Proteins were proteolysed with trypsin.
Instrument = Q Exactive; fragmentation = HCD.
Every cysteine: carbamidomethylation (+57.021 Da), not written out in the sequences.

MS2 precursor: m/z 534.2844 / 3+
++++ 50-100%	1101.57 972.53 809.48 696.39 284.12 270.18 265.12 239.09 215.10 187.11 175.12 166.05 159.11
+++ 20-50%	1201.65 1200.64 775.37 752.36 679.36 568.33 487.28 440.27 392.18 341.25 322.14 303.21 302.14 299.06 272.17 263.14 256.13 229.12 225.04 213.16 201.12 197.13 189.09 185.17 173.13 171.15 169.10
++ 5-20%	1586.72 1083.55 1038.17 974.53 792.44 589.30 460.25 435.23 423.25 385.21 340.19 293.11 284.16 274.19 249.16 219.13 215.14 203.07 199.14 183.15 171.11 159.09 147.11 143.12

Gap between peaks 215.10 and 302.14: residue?
For a gap of 87.04, the match is serine (S), with residue mass 87.03.

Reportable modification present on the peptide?
None.

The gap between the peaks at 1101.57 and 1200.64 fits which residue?
The step is 99.07; valine (V) has residue mass 99.07 and matches it.

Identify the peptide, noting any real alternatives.
VDSVVEYLQQHKR
Conf.: 99%

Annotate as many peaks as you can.
171.15 -> internal VV-CO, 175.12 -> y1, 187.11 -> a2, 199.14 -> internal VV, 201.12 -> internal VE-CO, 203.07 -> internal DS, 215.10 -> b2, 229.12 -> internal VE, 265.12 -> internal EY-CO, 284.12 -> b3-H2O, 293.11 -> internal EY, 302.14 -> b3, 303.21 -> y2, 340.19 -> y5-NH3 2+, 392.18 -> internal VEY, 423.25 -> y3-NH3, 440.27 -> y3, 568.33 -> y4, 679.36 -> y5-NH3, 696.39 -> y5, 792.44 -> y6-NH3, 809.48 -> y6, 972.53 -> y7, 1083.55 -> y8-H2O, 1101.57 -> y8, 1200.64 -> y9, 1201.65 -> y9 iso1

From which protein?
Heat shock protein 60 (MMYC01_201385, A0A175WCI9), residues 150 to 162.

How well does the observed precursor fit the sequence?
Calculation gives m/z 534.2862, hence an error of -3.5 ppm.